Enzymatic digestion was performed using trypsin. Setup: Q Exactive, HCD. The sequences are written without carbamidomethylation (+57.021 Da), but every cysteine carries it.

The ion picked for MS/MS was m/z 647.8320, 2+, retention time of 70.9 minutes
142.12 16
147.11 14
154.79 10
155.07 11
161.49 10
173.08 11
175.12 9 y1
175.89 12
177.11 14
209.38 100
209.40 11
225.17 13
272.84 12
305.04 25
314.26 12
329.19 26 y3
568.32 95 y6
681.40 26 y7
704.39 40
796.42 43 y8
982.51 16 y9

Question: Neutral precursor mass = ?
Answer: 1293.649 Da, where the mass equals 2 times (m/z − 1.00728).

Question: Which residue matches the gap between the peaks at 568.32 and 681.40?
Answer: The observed gap, 113.08, agrees with the residue mass of leucine or isoleucine (L/I), 113.08.

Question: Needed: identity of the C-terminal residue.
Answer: It is arginine (R).

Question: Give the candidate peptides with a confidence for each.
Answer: AGPSWDLPAAPGR 99%